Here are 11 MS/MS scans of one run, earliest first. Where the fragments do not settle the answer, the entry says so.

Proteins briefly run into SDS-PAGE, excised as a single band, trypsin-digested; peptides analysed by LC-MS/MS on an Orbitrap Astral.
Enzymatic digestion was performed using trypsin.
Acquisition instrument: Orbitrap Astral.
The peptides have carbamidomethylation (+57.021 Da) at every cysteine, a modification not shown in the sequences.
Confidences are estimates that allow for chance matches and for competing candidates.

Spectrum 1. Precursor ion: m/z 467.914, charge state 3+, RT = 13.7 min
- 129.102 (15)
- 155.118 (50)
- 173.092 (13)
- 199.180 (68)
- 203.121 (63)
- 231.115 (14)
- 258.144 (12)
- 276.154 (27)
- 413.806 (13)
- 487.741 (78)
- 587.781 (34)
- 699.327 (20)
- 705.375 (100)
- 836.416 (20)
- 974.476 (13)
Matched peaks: 487.741 is y9²⁺, 199.180 is a2, 587.781 is y11²⁺, 276.154 is y2, 129.102 is y1-H2O, 974.476 is y9, 258.144 is y2-H2O
Suggested sequence: LIAEPTDKAADEK picked at isotope +1
Assignment confidence: very likely, 85%
Modifications: none | Residues whose order the peaks leave open: A3-E4, P5-D11, E12-K13

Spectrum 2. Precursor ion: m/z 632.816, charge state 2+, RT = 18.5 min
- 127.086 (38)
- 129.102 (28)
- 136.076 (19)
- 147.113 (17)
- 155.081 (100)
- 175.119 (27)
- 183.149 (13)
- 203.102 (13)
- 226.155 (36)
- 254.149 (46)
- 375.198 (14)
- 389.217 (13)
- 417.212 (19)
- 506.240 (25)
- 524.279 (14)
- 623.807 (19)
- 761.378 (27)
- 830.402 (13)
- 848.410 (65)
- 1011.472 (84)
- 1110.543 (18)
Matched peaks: 155.081 is b2, 1011.472 is y8, 848.410 is y7, 254.149 is b3, 127.086 is a2, 226.155 is a3, 175.119 is y1, 761.378 is b7, 506.240 is y8²⁺, 623.807 is prec-H2O²⁺, 136.076 is imm Y, 417.212 is b4, 1110.543 is y9, 375.198 is y3, 389.217 is a4, 830.402 is y7-H2O
Suggested sequence: GPVYSKEEAER
Assignment confidence: very likely, 90%
Modifications: none | Residues whose order the peaks leave open: G1-P2, S5-E7, A9-E10

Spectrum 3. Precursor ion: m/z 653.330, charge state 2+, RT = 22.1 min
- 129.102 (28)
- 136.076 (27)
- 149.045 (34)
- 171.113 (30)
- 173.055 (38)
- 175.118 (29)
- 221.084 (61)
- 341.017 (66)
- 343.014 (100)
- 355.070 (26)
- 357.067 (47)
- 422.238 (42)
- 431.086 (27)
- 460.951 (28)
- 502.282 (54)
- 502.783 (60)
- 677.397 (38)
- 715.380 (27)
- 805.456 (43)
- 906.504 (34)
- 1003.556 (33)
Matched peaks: 502.783 is y10²⁺+i, 502.282 is y10²⁺, 805.456 is y8, 422.238 is y4, 173.055 is b2, 677.397 is y7, 906.504 is y9, 1003.556 is y10, 129.102 is y1-H2O
Suggested sequence: DGEPTQAALGFAK picked at isotope +1
Assignment confidence: near certain, 99%
Modifications: none | Residues whose order the peaks leave open: D1-G2, A7-L9, G10-K13

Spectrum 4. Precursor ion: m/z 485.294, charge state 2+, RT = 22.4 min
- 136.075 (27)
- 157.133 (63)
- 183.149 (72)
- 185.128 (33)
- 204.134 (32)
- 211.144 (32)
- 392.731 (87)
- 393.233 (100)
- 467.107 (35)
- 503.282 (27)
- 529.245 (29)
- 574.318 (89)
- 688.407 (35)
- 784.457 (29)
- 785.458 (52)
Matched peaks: 393.233 is y8²⁺+i, 574.318 is y6, 392.731 is y8²⁺, 183.149 is internal-PL-CO, 157.133 is a2, 785.458 is y8+i, 185.128 is b2, 204.134 is y2, 211.144 is internal-PL, 784.457 is y8, 503.282 is y5
Suggested sequence: IAPLAGIEGK picked at isotope +1
Assignment confidence: toss-up, 45%
Other candidates: LAPLAGIEGK picked at isotope +1 (toss-up, 45%)

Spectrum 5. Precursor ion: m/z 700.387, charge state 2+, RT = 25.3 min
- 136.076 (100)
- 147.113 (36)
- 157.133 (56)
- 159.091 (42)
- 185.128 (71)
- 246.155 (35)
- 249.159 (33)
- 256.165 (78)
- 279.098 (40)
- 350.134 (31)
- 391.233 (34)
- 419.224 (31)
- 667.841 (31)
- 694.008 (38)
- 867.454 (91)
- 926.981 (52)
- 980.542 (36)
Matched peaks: 136.076 is imm Y, 867.454 is y8, 256.165 is b3, 185.128 is b2, 157.133 is a2, 147.113 is y1, 980.542 is y9, 391.233 is a4, 419.224 is b4
Suggested sequence: LAAYIGLTQYSAK picked at isotope +1
Assignment confidence: very likely, 90%
Modifications: none | Residues whose order the peaks leave open: L1-A2, G6-A12

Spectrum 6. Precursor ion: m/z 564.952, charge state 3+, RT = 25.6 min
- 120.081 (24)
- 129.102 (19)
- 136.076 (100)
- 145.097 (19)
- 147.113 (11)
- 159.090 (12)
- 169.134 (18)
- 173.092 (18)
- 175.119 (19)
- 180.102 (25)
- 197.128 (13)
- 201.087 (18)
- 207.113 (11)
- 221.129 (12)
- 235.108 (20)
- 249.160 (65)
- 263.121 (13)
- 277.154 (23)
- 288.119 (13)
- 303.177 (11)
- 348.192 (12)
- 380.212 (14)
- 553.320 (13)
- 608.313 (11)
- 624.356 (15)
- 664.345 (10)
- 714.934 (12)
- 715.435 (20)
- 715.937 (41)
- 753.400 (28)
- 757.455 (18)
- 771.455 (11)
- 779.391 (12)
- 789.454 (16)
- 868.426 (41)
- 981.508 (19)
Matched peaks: 136.076 is imm Y, 249.160 is a2, 868.426 is y7, 753.400 is y6, 120.081 is imm F, 277.154 is b2, 235.108 is internal-YA, 175.119 is y1, 981.508 is y8, 173.092 is internal-AE-CO, 201.087 is internal-AE, 624.356 is y5, 553.320 is y4, 288.119 is internal-AES, 348.192 is b3, 207.113 is internal-YA-CO, 303.177 is y2, 608.313 is y10²⁺
Suggested sequence: IYAESFIDEAHLQR picked at isotope +1
Assignment confidence: near certain, 99%
Modifications: none | Residues whose order the peaks leave open: I1-Y2, S5-F6, H11-L12

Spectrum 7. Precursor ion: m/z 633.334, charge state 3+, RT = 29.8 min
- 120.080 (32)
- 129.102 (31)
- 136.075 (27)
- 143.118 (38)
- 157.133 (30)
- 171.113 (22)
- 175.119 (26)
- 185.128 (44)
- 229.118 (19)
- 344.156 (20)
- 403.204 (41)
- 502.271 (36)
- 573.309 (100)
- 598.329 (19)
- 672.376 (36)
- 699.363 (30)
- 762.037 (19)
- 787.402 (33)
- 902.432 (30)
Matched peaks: 573.309 is y5, 185.128 is internal-LA, 403.204 is y3, 143.118 is a2, 502.271 is y4, 672.376 is y6, 787.402 is y7, 902.432 is y8, 157.133 is internal-LA-CO, 175.119 is y1, 171.113 is b2, 229.118 is internal-LD
Suggested sequence: GLNGADAVLALDDVAVNNR picked at isotope +1
Assignment confidence: very likely, 90%
Modifications: none | Residues whose order the peaks leave open: G1-L2, N3-L11

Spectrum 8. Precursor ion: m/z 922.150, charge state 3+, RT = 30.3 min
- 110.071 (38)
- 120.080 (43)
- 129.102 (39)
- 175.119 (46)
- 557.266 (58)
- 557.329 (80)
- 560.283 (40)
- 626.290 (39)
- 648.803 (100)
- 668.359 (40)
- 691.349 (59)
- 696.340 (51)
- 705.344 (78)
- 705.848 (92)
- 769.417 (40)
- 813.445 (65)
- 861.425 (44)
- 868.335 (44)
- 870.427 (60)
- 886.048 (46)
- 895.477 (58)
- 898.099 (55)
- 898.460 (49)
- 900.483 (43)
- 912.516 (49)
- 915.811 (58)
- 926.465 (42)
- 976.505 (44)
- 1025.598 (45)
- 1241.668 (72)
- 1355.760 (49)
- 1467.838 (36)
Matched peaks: 648.803 is b11²⁺, 705.848 is b12²⁺+i, 557.329 is y5, 705.344 is b12²⁺, 1241.668 is y11, 813.445 is y7, 915.811 is prec-H2O³⁺, 557.266 is b5, 696.340 is b12-H2O²⁺, 912.516 is y8, 898.460 is b8, 1025.598 is y9, 900.483 is prec-CH4SO³⁺, 926.465 is b16²⁺, 769.417 is b7, 668.359 is y6-NH3, 129.102 is y1-H2O, 110.071 is imm H, 1467.838 is y13
Suggested sequence: ERGVDVLEM(ox)HNLLTDIVQQPEALK picked at isotope +1
Assignment confidence: very likely, 90%
Modifications: oxidation on M9 | Residues whose order the peaks leave open: E1-D5, V6-L7, M9-N11, T14-D15, P20-K24

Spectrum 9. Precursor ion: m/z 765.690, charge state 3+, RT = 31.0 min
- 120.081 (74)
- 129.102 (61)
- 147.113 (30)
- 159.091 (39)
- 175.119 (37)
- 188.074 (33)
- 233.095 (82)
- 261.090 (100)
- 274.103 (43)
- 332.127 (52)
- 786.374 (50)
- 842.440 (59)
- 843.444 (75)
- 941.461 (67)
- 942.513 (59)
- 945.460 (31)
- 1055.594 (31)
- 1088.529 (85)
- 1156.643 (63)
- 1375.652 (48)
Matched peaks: 261.090 is b2, 1088.529 is y9, 233.095 is a2, 120.081 is imm F, 941.461 is y8, 332.127 is b3, 1375.652 is y11, 159.091 is imm W, 175.119 is y1
Suggested sequence: MEAAGAQLM(ox)TWFGVACELHR picked at isotope +1
Assignment confidence: very likely, 90%
Modifications: oxidation on M9 | Residues whose order the peaks leave open: M1-E2, A4-M9, T10-W11, G13-H19

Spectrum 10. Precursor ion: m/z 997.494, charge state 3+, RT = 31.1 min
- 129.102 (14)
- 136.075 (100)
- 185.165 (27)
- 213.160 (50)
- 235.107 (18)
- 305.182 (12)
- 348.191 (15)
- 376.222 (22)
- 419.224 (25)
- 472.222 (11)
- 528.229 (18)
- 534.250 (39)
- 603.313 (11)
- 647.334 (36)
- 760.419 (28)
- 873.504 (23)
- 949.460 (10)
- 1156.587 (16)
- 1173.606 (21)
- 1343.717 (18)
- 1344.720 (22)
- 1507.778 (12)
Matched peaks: 136.075 is imm Y, 213.160 is b2, 534.250 is y5, 647.334 is y6, 760.419 is y7, 185.165 is a2, 419.224 is y4, 873.504 is y8, 1344.720 is y13+i, 376.222 is b3, 1173.606 is y11, 235.107 is internal-YA, 1343.717 is y13, 528.229 is internal-PSEVD, 1156.587 is y11-NH3, 348.191 is internal-IYA, 129.102 is y1-H2O, 305.182 is y3, 603.313 is b6-H2O
Suggested sequence: VIYASSPSEVDYTAYGIDNALLIDNTGK picked at isotope +1
Assignment confidence: very likely, 90%
Modifications: none | Residues whose order the peaks leave open: V1-I2, A4-Y15, G16-I17, D18-A20, T26-K28

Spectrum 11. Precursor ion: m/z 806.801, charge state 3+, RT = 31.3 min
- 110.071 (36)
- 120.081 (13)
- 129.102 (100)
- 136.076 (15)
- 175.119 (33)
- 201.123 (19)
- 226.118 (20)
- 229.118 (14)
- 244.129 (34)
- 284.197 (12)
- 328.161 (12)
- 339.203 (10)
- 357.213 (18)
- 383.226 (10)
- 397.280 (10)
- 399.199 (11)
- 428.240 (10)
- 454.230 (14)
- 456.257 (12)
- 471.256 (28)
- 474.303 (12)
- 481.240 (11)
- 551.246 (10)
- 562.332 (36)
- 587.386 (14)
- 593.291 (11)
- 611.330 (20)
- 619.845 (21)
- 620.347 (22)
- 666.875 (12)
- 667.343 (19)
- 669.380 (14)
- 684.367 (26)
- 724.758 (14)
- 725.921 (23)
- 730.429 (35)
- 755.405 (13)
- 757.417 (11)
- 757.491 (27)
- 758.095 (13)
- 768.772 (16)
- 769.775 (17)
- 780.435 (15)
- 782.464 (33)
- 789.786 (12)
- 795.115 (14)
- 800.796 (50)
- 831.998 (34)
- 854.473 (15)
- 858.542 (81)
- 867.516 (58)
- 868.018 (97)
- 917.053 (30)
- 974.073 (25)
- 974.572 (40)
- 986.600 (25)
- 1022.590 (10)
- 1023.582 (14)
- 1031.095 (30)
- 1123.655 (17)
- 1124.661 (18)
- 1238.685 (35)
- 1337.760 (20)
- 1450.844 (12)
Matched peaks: 868.018 is y16²⁺+i, 858.542 is y8, 867.516 is y16²⁺, 800.796 is prec-NH3³⁺, 974.572 is y18²⁺+i, 562.332 is y10²⁺, 110.071 is imm H, 730.429 is y20³⁺, 1238.685 is y11, 244.129 is internal-DK, 831.998 is y15²⁺, 782.464 is y14²⁺, 175.119 is y1, 1031.095 is y19²⁺, 917.053 is y17²⁺, 471.256 is b4, 757.491 is y7, 684.367 is b6, 986.600 is y9, 974.073 is y18²⁺, 725.921 is y13²⁺, 620.347 is y11²⁺+i, 619.845 is y11²⁺, 1337.760 is y12, 611.330 is y11-NH3²⁺, 667.343 is b6-NH3, 201.123 is a2, 357.213 is b3, 1124.661 is y10+i, 1123.655 is y10, 768.772 is y21³⁺, 854.473 is b8, 780.435 is b14²⁺, 587.386 is y5, 229.118 is b2, 669.380 is y12²⁺, 454.230 is b4-NH3, 755.405 is b7, 1450.844 is y13, 284.197 is internal-AVL, 328.161 is internal-NNV, 474.303 is y4, 456.257 is internal-KNNV, 399.199 is internal-NNVA, 339.203 is b3-H2O, 397.280 is internal-AVLL
Suggested sequence: LDKNNVAVLLVDHQTGLLSLVR picked at isotope +1
Assignment confidence: near certain, 99%
Modifications: none | Residues whose order the peaks leave open: G16-L17, S19-V21